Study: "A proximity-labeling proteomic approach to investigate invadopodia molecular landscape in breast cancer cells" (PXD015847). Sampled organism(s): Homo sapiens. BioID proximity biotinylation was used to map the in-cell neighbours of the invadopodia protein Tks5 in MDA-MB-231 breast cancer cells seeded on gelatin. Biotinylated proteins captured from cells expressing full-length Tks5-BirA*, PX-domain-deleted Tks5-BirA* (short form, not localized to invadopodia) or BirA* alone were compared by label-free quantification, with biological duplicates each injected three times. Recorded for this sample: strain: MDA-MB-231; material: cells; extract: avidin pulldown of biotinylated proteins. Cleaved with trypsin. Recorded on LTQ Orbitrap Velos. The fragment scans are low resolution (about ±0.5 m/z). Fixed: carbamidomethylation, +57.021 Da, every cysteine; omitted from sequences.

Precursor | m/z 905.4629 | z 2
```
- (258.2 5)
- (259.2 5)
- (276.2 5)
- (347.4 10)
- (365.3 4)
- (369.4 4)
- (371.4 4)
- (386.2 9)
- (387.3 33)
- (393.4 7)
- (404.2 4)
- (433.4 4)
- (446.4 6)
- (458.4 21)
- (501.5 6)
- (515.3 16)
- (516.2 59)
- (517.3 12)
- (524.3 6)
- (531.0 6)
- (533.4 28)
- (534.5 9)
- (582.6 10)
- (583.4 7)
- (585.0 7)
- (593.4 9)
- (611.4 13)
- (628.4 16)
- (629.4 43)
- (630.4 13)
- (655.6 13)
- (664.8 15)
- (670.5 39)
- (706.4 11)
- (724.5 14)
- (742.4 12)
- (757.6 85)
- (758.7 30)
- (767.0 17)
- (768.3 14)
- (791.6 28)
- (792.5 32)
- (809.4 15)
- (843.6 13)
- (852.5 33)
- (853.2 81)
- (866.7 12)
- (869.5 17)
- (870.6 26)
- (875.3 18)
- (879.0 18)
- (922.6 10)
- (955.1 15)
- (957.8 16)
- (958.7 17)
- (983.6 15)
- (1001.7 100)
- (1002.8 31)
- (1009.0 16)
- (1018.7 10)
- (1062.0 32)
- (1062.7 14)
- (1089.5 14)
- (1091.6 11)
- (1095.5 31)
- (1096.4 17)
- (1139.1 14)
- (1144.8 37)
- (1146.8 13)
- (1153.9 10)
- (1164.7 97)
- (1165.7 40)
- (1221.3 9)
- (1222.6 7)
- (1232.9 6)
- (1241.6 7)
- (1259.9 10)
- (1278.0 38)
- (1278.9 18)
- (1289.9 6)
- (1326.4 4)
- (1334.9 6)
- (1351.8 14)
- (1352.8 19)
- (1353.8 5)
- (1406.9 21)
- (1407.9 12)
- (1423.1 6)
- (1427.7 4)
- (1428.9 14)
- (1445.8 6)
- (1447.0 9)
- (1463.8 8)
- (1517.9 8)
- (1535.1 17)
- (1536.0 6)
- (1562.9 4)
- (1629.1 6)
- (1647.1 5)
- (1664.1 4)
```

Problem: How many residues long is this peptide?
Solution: The peptide is 15 residues long.

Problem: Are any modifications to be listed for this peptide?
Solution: No, none to report.

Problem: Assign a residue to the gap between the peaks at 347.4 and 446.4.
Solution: The difference is 99.0, which corresponds to valine (V), residue mass 99.1.

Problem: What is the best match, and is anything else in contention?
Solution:
* QFQELYLMSHSVSLK [confident]

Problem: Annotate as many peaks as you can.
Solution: 258.2 b2-H2O, 276.2 b2, 347.4 y3, 386.2 b3-H2O, 387.3 b3-NH3, 404.2 b3, 446.4 y4, 501.5 y9^2, 515.3 b4-H2O, 533.4 b4, 534.5 b4 M+1, 628.4 b5-H2O, 629.4 b5-NH3, 630.4 b5-NH3 M+1, 670.5 y6, 757.6 y7, 758.7 y7 M+1, 768.3 y13^2, 791.6 b6-H2O, 792.5 b6-NH3, 809.4 b6, 870.6 y8-H2O, 922.6 b7, 1001.7 y9, 1002.8 y9 M+1, 1146.8 y10-H2O, 1164.7 y10, 1165.7 y10 M+1, 1278.0 y11, 1278.9 y11 M+1, 1406.9 y12, 1407.9 y12 M+1, 1445.8 b12-H2O, 1463.8 b12, 1517.9 y13-NH3, 1535.1 y13, 1536.0 y13 M+1, 1647.1 b14-NH3